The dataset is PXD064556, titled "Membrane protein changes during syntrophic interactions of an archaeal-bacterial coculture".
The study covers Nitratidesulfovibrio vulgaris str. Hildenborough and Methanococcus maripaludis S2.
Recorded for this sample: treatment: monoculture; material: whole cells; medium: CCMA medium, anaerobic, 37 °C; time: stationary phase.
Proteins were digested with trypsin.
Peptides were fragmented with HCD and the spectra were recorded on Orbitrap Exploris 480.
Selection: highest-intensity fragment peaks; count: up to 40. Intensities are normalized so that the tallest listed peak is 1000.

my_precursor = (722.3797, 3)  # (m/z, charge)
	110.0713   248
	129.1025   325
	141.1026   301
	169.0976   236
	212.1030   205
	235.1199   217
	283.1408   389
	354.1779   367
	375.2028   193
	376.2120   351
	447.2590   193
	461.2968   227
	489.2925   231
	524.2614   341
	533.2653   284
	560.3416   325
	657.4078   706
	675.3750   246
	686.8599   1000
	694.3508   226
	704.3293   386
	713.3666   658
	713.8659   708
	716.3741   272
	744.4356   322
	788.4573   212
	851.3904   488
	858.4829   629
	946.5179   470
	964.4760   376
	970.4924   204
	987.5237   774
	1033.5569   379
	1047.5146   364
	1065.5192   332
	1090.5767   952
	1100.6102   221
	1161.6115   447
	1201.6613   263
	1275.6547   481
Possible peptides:
1. HPEIESTGITIENSPASVKR | 0.90
Calculated mass: 2164.1124 Da
Share of listed intensity explained: 42%
Bond coverage: 8 of 19
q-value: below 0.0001
Precursor neutral mass: 2164.117 Da
Residues the ladder does not order: H1-P2, E3-G8, P15-R20
Labelled peaks:
	110.0713   248 "imm(H)"
	129.1025   325 "?"
	141.1026   301 "internal-PA-CO"
	169.0976   236 "internal-PA"
	212.1030   205 "?"
	235.1199   217 "b2"
	283.1408   389 "?"
	354.1779   367 "?"
	375.2028   193 "?"
	376.2120   351 "?"
	447.2590   193 "?"
	461.2968   227 "?"
	489.2925   231 "?"
	524.2614   341 "b10-H2O^2+"
	533.2653   284 "b10^2+"
	560.3416   325 "?"
	657.4078   706 "y6"
	675.3750   246 "?"
	686.8599   1000 "?"
	694.3508   226 "?"
	704.3293   386 "?"
	713.3666   658 "?"
	713.8659   708 "?"
	716.3741   272 "p-H2O^3+"
	744.4356   322 "y7"
	788.4573   212 "?"
	851.3904   488 "b8"
	858.4829   629 "y8"
	946.5179   470 "?"
	964.4760   376 "b9"
	970.4924   204 "y9-NH3"
	987.5237   774 "y9"
	1033.5569   379 "?"
	1047.5146   364 "b10-H2O"
	1065.5192   332 "b10"
	1090.5767   952 "?"
	1100.6102   221 "y10"
	1161.6115   447 "?"
	1201.6613   263 "y11"
	1275.6547   481 "?"